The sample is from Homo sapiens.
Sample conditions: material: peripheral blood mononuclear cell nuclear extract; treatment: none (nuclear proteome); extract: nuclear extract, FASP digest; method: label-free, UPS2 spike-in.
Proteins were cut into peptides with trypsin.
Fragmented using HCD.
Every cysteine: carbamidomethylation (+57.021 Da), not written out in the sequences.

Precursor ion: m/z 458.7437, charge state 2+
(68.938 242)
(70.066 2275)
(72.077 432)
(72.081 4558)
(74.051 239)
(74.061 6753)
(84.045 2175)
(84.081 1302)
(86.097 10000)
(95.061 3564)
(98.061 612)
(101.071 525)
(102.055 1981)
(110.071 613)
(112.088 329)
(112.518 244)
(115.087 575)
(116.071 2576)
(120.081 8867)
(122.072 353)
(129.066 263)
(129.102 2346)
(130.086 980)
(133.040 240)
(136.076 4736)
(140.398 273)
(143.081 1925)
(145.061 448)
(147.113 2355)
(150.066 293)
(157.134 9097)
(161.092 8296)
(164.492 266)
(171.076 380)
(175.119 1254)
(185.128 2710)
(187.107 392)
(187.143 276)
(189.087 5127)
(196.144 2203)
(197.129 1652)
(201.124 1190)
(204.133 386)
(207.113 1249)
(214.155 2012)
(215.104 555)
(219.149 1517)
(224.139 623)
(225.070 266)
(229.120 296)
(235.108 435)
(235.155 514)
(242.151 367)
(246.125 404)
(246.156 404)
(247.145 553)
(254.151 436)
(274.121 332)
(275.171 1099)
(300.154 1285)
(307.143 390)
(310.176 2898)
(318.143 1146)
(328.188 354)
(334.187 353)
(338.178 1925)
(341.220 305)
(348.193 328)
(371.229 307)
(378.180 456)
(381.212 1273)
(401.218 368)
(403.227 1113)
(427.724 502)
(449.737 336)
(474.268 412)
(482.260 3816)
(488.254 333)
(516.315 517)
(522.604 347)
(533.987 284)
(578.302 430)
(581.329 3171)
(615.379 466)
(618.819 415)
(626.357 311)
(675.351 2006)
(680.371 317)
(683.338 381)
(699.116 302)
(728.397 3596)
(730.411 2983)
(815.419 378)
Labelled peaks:
72.08  Imm-V
74.06  a1
84.08  Imm-K-NH3
120.08  Imm-F
129.10  y1-H2O
130.09  y1-NH3
136.08  Imm-Y
147.11  y1
161.09  a2
171.08  b2-H2O
189.09  b2
201.12  int(VT)
207.11  int(SF-CO)
219.15  int(FV-CO)
235.11  int(SF)
247.15  int(FV)
310.18  y2
318.14  b3-H2O
348.19  int(FVT)
381.21  y3
449.74  parent-H2O++
482.26  y4
581.33  y5
728.40  y6
Assignment: TSFVTAYK - 99%
PTMs: none; Matched intensity: 48%; Protein: Dedicator of cytokinesis protein 2 (DOCK2, Q92608); Protein positions: 1467-1474; Species: Homo sapiens